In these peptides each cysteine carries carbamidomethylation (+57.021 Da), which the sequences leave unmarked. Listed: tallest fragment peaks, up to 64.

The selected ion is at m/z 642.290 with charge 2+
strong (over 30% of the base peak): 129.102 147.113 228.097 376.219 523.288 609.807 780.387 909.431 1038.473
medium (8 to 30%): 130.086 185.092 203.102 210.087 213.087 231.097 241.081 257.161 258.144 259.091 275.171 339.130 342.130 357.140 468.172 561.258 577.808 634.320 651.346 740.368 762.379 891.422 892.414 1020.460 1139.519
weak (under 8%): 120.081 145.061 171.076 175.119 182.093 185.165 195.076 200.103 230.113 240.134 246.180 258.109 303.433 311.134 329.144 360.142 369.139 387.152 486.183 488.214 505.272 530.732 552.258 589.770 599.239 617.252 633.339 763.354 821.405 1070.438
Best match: GSTEEEQFTQK
How sure: 0.99
Not ruled out: none
Elemental formula: C53H82N14O23 | Monoisotopic mass: 1282.5677 Da | Share of listed intensity explained: 77% | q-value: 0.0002 | Source protein: isocitrate lyase (aceA, A0A2B4RI66) | Protein positions: 408-418 | Measured neutral mass: 1282.565 Da | Residues the ladder does not order: G1-S2
Labelled peaks: y1+ = 147.113, y2+ = 275.171, y3+ = 376.219, y4+ = 523.288, y5+ = 651.346, y6+ = 780.387, y7+ = 909.431, y8+ = 1038.473, y9+ = 1139.519, b2+ = 145.061, y1-H2O+ = 129.102, y1-NH3+ = 130.086, y2-H2O+ = 257.161, y2-NH3+ = 258.144, y4-H2O+ = 505.272, y5-H2O+ = 633.339, y5-NH3+ = 634.320, y6-H2O+ = 762.379, y7-H2O+ = 891.422, y8-H2O+ = 1020.460, y9-H2O++ = 561.258, b3-H2O+ = 228.097, b4-H2O+ = 357.140, b5-H2O+ = 486.183, internal TE-CO = 203.102, internal TE-H2O = 213.087, internal TQ = 230.113, internal TE = 231.097, internal EE-H2O = 241.081, internal EQ = 258.109, internal EE = 259.091, internal TEE-H2O = 342.130, internal TEE = 360.142, internal EEQ-H2O = 369.139, internal EEQ = 387.152, imm(F) = 120.081

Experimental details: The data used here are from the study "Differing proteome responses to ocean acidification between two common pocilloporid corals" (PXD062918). This sample is of Stylophora pistillata origin. Experimental condition: material: whole body tissue; treatment: seawater pCO2 ~940 ppm; time: 62 days; medium: seawater at 28 C; method: Q Exactive HF, label-free. Digestion was done with trypsin. Fragmentation technique: HCD.